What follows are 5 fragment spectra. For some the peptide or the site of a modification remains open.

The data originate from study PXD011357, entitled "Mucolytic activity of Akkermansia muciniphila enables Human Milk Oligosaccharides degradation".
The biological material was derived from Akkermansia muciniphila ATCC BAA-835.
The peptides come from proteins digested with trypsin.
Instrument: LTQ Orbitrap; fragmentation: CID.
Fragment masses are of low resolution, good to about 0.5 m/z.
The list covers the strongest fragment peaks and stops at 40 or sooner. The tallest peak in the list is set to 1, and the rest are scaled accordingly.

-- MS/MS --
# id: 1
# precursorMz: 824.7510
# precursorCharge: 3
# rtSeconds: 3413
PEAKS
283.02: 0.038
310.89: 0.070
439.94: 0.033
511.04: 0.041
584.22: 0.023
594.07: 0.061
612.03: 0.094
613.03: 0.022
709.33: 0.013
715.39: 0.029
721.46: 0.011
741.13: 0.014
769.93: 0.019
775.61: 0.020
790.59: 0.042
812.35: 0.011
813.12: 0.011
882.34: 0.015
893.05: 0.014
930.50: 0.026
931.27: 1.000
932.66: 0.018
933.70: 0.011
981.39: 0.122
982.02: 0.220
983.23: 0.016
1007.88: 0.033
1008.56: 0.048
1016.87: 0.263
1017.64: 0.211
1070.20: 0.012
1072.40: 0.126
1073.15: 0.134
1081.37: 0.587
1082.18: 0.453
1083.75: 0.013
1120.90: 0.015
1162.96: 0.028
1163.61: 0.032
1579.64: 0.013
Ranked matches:
- FYEATPAIVQNAMDKFAELTGR (prob. 99%)
Precursor error: +6.3 ppm; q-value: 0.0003; Source protein: Pyruvate flavodoxin/ferredoxin oxidoreductase domain protein (Amuc_0799, B2UQ98); Location: 239-260; Residues whose order the peaks leave open: P6-I8, V9-R22
Assigned peaks: [(931.27, "y17(2+)"), (1081.37, "y20(2+)"), (1016.87, "y19(2+)"), (1072.40, "y20-18(2+)"), (981.39, "y18(2+)"), (612.03, "b5"), (310.89, "b2"), (594.07, "b5-18"), (790.59, "y14(2+)"), (511.04, "b4"), (283.02, "a2"), (439.94, "b3"), (1007.88, "y19-18(2+)"), (1162.96, "y21(2+)"), (613.03, "b5 isotope"), (1579.64, "y14")]

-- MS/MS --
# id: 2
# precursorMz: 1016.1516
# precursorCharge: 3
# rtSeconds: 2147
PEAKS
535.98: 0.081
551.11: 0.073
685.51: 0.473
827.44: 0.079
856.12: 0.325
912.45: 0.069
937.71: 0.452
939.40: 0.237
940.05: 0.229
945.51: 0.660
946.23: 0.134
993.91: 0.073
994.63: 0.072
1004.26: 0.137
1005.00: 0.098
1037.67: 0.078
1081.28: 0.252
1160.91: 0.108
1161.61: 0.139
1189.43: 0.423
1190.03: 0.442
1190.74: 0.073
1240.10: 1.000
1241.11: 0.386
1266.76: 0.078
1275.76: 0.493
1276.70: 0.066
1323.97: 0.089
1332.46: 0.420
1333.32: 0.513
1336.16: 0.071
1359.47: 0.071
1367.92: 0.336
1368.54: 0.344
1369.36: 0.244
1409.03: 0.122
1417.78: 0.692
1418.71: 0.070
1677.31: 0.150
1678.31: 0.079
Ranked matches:
- LVVANATGC(cam)SSIYGGNLPTTPWSHDSEGR (prob. 99%)
Precursor error: +2.6 ppm; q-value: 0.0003; Source protein: Pyruvate flavodoxin/ferredoxin oxidoreductase domain protein (Amuc_0799, B2UQ98); Location: 852-880; Residues whose order the peaks leave open: L1-V2, G14-L17, P18-T20, P21-R29
Assigned peaks: [(1240.10, "y23(2+)"), (1417.78, "y27(2+)"), (945.51, "y27(3+) or a10"), (1275.76, "y24(2+)"), (685.51, "y12(2+)"), (937.71, "y17(2+)"), (1189.43, "y22(2+)"), (1332.46, "y25(2+)"), (1368.54, "y26(2+)"), (856.12, "y16(2+)"), (1081.28, "y20(2+)"), (1409.03, "y27-18(2+) or y27-17(2+)"), (1160.91, "y21(2+)"), (1323.97, "y25-18(2+) or y25-17(2+)"), (535.98, "y9(2+)"), (1266.76, "y24-18(2+)"), (993.91, "y18(2+)"), (912.45, "y26(3+)")]

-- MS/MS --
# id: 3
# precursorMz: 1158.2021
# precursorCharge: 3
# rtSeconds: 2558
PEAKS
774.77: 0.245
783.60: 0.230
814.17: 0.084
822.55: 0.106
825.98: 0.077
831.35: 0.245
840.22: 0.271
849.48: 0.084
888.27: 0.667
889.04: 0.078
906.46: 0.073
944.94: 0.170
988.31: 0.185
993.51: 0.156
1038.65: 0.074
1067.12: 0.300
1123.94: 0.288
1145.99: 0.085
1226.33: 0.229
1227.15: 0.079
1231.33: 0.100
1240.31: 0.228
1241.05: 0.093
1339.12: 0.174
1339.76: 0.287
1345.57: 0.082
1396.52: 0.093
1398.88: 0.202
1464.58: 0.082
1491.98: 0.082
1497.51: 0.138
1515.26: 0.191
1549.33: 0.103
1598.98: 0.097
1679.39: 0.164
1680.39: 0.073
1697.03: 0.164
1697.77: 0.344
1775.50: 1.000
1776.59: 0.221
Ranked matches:
- NHFTIGINDDVLGTSLPYDEDYSTEADDVTR (prob. 50%)
- NHFTIGINDDVLGTSIPYDEDYSTEADDVTR (prob. 50%)
Mass alone cannot separate the I and L versions.
Assigned peaks under the best match: [(1775.50, "y15"), (888.27, "y15(2+)"), (1697.77, "b16"), (1123.94, "y20(2+)"), (1339.76, "b12"), (840.22, "b16-18(2+) or y14(2+)"), (1226.33, "b11"), (1240.31, "b22(2+)"), (1776.59, "y15 isotope"), (1398.88, "b25(2+)"), (1515.26, "y13"), (988.31, "y17(2+)"), (944.94, "y16(2+)"), (993.51, "y9"), (1497.51, "b14 or y13-18"), (1231.33, "y22(2+) or b22-18(2+)"), (1598.98, "b29(2+)"), (1396.52, "b13"), (849.48, "b16(2+)"), (1491.98, "b27(2+)"), (1345.57, "y24(2+)"), (1227.15, "b11 isotope"), (1038.65, "y18(2+)"), (906.46, "y8")]

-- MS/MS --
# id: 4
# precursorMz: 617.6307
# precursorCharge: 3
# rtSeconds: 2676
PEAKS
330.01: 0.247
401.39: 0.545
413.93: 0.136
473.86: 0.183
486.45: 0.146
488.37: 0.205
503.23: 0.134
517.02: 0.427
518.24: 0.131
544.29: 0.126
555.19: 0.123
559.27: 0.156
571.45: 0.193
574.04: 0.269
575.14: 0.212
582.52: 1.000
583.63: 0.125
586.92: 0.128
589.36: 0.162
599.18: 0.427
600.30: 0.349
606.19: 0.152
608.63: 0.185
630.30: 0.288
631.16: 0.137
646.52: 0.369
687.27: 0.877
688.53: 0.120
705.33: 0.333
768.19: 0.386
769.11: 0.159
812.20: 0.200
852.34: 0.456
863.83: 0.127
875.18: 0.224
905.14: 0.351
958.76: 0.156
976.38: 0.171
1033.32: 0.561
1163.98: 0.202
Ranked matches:
- WNLYQSIAGMGADKPAE (prob. 99%)
Precursor error: +1.8 ppm; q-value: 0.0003; Source protein: Pyruvate flavodoxin/ferredoxin oxidoreductase domain protein (Amuc_0799, B2UQ98); Location: 1176-1192; Residues whose order the peaks leave open: W1-L3, Y4-Q5, S6-I7, D13-K14, P15-A16
Assigned peaks: [(582.52, "b10(2+)"), (687.27, "y7"), (1033.32, "b9"), (852.34, "b16(2+)"), (517.02, "b9(2+)"), (768.19, "b14(2+)"), (646.52, "b12(2+)"), (905.14, "b7"), (705.33, "b5"), (630.30, "y6"), (574.04, "y12(2+) or b10-18(2+)"), (875.18, "y9"), (473.86, "y10(2+)"), (976.38, "b8"), (559.27, "y5"), (631.16, "y6 isotope"), (413.93, "b3")]

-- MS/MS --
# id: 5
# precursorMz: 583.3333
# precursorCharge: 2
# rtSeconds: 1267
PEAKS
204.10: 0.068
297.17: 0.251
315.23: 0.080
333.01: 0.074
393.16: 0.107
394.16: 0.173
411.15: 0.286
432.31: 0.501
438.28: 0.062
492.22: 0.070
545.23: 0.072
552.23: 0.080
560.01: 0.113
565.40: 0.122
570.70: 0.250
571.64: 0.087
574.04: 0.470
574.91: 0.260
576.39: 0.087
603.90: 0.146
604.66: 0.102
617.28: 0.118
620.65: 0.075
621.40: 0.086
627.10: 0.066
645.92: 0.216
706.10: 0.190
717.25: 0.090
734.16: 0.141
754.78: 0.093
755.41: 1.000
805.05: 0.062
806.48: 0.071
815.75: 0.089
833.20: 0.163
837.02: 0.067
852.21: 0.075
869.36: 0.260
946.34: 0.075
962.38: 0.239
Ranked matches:
- (pyro)-QGKNPLIVEGK (prob. 99%)
Precursor error: +1.5 ppm; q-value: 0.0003; Source protein: Pyruvate flavodoxin/ferredoxin oxidoreductase domain protein (Amuc_0799, B2UQ98); Location: 1124-1134; Residues whose order the peaks leave open: Q1-K3, P5-L6, G10-K11
Assigned peaks: [(755.41, "y7"), (432.31, "y4"), (574.04, "prec-18(2+)"), (411.15, "b4"), (869.36, "y8"), (297.17, "b3"), (962.38, "b9"), (394.16, "b4-17"), (833.20, "b8"), (734.16, "b7"), (393.16, "b4-18"), (717.25, "b7-17"), (621.40, "b6"), (315.23, "y3-18"), (333.01, "y3"), (545.23, "y5"), (204.10, "y2")]